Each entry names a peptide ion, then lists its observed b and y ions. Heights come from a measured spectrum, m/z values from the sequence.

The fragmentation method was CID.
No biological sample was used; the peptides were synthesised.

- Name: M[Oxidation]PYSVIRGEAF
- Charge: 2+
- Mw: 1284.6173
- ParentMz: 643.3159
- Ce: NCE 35
237.123 : 11 <y2>
245.095 : 10 <b2>
290.148 : 1 <y5(2+)>
366.166 : 1 <y3>
396.224 : 1 <y7(2+)>
408.159 : 16 <b3>
423.187 : 5 <y4>
432.226 : 3 <b7(2+)>
439.740 : 1 <y8(2+)>
460.737 : 3 <b8(2+)>
495.191 : 6 <b4>
521.272 : 10 <y9(2+)>
525.258 : 33 <b9(2+)>
560.776 : 100 <b10(2+)>
569.798 : 13 <y10(2+)>
579.289 : 25 <y5>
594.259 : 7 <b5>
692.373 : 36 <y6>
707.343 : 6 <b6>
791.441 : 21 <y7>
863.444 : 13 <b7>
878.473 : 52 <y8>
920.466 : 2 <b8>
1041.536 : 31 <y9>
1049.508 : 12 <b9>
1120.546 : 7 <b10>
1138.589 : 6 <y10>
$$$$

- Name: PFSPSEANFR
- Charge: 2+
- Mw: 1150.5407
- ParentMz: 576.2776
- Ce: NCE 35
175.119 : 1 <y1>
245.128 : 30 <b2>
318.659 : 1 <y5(2+)>
322.187 : 2 <y2>
332.160 : 45 <b3>
362.175 : 1 <y6(2+)>
410.701 : 7 <y7(2+)>
429.213 : 1 <b4>
436.230 : 5 <y3>
454.217 : 26 <y8(2+)>
507.267 : 10 <y4>
516.245 : 1 <b5>
527.751 : 2 <y9(2+)>
636.310 : 5 <y5>
645.288 : 4 <b6>
716.325 : 1 <b7>
723.342 : 6 <y6>
820.395 : 94 <y7>
830.368 : 1 <b8>
907.427 : 100 <y8>
977.436 : 1 <b9>
1054.495 : 7 <y9>
$$$$

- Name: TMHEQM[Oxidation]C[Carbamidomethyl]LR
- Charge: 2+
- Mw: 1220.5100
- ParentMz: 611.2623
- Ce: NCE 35
175.119 : 1 <y1>
233.095 : 1 <b2>
250.102 : 1 <b4(2+)>
288.203 : 1 <y2>
298.138 : 1 <y4(2+)>
314.131 : 1 <b5(2+)>
362.167 : 1 <y5(2+)>
370.154 : 7 <b3>
448.234 : 3 <y3>
467.664 : 1 <b7(2+)>
495.218 : 100 <y7(2+)>
499.197 : 5 <b4>
524.206 : 1 <b8(2+)>
560.738 : 7 <y8(2+)>
595.269 : 5 <y4>
627.255 : 2 <b5>
723.328 : 10 <y5>
774.291 : 2 <b6>
852.370 : 18 <y6>
934.322 : 1 <b7>
989.429 : 7 <y7>
1047.406 : 3 <b8>
$$$$

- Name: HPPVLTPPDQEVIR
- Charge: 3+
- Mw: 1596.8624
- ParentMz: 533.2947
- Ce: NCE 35
175.119 : 1 <y1>
194.139 : 1 <y3(2+)>
216.124 : 1 <b4(2+)>
235.119 : 1 <b2>
288.203 : 1 <y2>
323.190 : 4 <b6(2+)>
332.172 : 1 <b3>
371.716 : 2 <b7(2+)>
380.203 : 1 <y6(2+)>
387.271 : 2 <y3>
420.242 : 1 <b8(2+)>
428.730 : 1 <y7(2+)>
431.240 : 1 <b4>
477.256 : 100 <y8(2+)>
477.756 : 100 <b9(2+)>
516.314 : 3 <y4>
541.785 : 1 <b10(2+)>
544.324 : 4 <b5>
584.322 : 1 <y10(2+)>
606.306 : 2 <b11(2+)>
633.856 : 1 <y11(2+)>
644.373 : 2 <y5>
645.372 : 31 <b6>
655.841 : 1 <b12(2+)>
682.383 : 2 <y12(2+)>
712.383 : 2 <b13(2+)>
730.909 : 1 <y13(2+)>
742.425 : 1 <b7>
759.400 : 2 <y6>
839.477 : 1 <b8>
856.452 : 10 <y7>
953.505 : 4 <y8>
954.504 : 2 <b9>
1054.553 : 1 <y9>
1082.563 : 1 <b10>
1167.637 : 1 <y10>
1211.605 : 1 <b11>
1266.705 : 1 <y11>
$$$$

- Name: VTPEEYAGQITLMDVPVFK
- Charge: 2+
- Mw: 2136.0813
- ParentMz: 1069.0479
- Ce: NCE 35
393.250 : 1 <y3>
427.219 : 1 <b4>
490.302 : 31 <y4>
525.289 : 1 <y9(2+)>
556.261 : 1 <b5>
589.371 : 9 <y5>
674.371 : 1 <y12(2+)>
704.398 : 11 <y6>
719.325 : 3 <b6>
790.362 : 7 <b7>
791.421 : 3 <y14(2+)>
835.438 : 17 <y7>
847.383 : 3 <b8>
855.942 : 1 <y15(2+)>
920.464 : 1 <y16(2+)>
948.522 : 8 <y8>
968.990 : 100 <y17(2+)>
975.442 : 8 <b9>
1019.514 : 3 <y18(2+)>
1049.570 : 26 <y9>
1088.526 : 9 <b10>
1162.654 : 16 <y10>
1189.573 : 4 <b11>
1290.713 : 5 <y11>
1302.658 : 8 <b12>
1347.734 : 22 <y12>
1418.771 : 12 <y13>
1433.698 : 5 <b13>
1548.725 : 5 <b14>
1581.834 : 6 <y14>
1647.793 : 19 <b15>
1710.877 : 1 <y15>
1744.846 : 1 <b16>
1839.920 : 1 <y16>
1843.915 : 1 <b17>
1936.973 : 1 <y17>
1990.983 : 1 <b18>
$$$$

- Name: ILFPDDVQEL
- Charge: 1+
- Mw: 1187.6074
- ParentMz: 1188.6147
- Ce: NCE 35
374.244 : 1 <b3>
389.203 : 2 <y3>
471.297 : 1 <b4>
488.271 : 1 <y4>
586.324 : 3 <b5>
603.298 : 1 <y5>
701.350 : 6 <b6>
718.325 : 1 <y6>
800.419 : 23 <b7>
815.378 : 99 <y7>
928.477 : 23 <b8>
962.447 : 100 <y8>
1057.520 : 50 <b9>
1075.531 : 3 <y9>
$$$$

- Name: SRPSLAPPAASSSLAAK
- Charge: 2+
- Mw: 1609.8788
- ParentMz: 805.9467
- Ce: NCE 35
244.140 : 7 <b2>
289.187 : 12 <y3>
341.193 : 3 <b3>
402.271 : 6 <y4>
403.224 : 1 <y9(2+)>
428.225 : 3 <b4>
439.248 : 4 <b9(2+)>
451.751 : 1 <y10(2+)>
474.767 : 18 <b10(2+)>
489.303 : 7 <y5>
500.277 : 5 <y11(2+)>
518.283 : 17 <b11(2+)>
535.796 : 3 <y12(2+)>
541.309 : 12 <b5>
561.799 : 4 <b12(2+)>
576.335 : 6 <y6>
592.338 : 2 <y13(2+)>
605.315 : 9 <b13(2+)>
612.346 : 100 <b6>
661.857 : 25 <b14(2+)>
663.367 : 16 <y7>
684.380 : 11 <y15(2+)>
697.375 : 79 <b15(2+)>
709.399 : 9 <b7>
732.894 : 53 <b16(2+)>
734.404 : 13 <y8>
762.431 : 8 <y16(2+)>
877.489 : 18 <b9>
902.494 : 8 <y10>
948.526 : 24 <b10>
999.547 : 92 <y11>
1035.558 : 10 <b11>
1070.584 : 13 <y12>
1122.590 : 9 <b12>
1183.668 : 2 <y13>
1209.622 : 13 <b13>
1270.700 : 1 <y14>
1322.706 : 31 <b14>
1367.753 : 40 <y15>
1393.743 : 41 <b15>
1464.781 : 37 <b16>
$$$$

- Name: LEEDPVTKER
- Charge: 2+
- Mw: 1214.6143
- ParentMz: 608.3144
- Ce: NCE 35
175.119 : 1 <y1>
243.134 : 21 <b2>
304.162 : 4 <y2>
316.690 : 1 <y5(2+)>
365.216 : 30 <y6(2+)>
372.177 : 4 <b3>
422.730 : 8 <y7(2+)>
432.257 : 5 <y3>
487.203 : 54 <b4>
487.251 : 54 <y8(2+)>
521.259 : 1 <b9(2+)>
533.304 : 15 <y4>
551.772 : 16 <y9(2+)>
584.256 : 1 <b5>
632.373 : 4 <y5>
683.325 : 3 <b6>
729.425 : 100 <y6>
784.372 : 2 <b7>
844.452 : 22 <y7>
912.467 : 1 <b8>
973.495 : 27 <y8>
1041.510 : 5 <b9>
1102.537 : 1 <y9>
$$$$